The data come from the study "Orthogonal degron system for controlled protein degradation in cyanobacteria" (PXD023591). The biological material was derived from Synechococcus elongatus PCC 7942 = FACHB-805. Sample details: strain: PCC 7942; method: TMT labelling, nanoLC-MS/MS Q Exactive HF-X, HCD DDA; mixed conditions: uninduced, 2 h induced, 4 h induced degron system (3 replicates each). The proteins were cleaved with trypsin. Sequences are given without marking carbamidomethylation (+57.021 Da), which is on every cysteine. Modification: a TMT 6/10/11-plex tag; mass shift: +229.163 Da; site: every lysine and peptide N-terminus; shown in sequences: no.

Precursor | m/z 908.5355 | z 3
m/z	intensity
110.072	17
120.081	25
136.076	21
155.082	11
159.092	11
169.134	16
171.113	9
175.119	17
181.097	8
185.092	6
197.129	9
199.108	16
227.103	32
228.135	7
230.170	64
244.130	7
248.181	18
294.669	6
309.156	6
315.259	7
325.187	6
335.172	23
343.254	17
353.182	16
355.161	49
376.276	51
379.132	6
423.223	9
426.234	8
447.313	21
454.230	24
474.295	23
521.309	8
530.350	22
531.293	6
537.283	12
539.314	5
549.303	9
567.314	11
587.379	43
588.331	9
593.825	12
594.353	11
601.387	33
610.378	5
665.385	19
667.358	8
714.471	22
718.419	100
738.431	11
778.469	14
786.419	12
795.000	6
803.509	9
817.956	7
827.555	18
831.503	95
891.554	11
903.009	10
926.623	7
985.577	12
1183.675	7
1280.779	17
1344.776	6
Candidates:
#1 LMLMIPGPTPVPEQVLLAM[Oxidation]AK (probable)
Modified residues: oxidation on M19; Molecular formula: C119[13C]8H217N25[15N]2O31S3; Calculated mass: 2722.5605 Da; Matched intensity: 65%; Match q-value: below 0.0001; Residues whose order the peaks leave open: P6-G7, P8-T9, P10-V11, P12-V15
Matched peaks: [(230.170, "cleaved tag"), (315.259, "a1"), (343.254, "b1"), (353.182, "int. PGPT"), (355.161, "int. PEQ"), (376.276, "y1"), (423.223, "int. PVPE"), (447.313, "y2"), (454.230, "int. VPEQ"), (474.295, "b2"), (530.350, "y3-CH4SO"), (549.303, "int. PGPTPV"), (567.314, "int. PEQVL"), (587.379, "b3"), (594.353, "y3"), (601.387, "y4-CH4SO"), (665.385, "y4"), (714.471, "y5-CH4SO"), (718.419, "b4"), (778.469, "y5"), (803.509, "a5"), (827.555, "y6-CH4SO"), (831.503, "b5"), (891.554, "y6"), (926.623, "y7-CH4SO"), (985.577, "b7"), (1183.675, "b9"), (1280.779, "y10-CH4SO"), (1344.776, "y10")]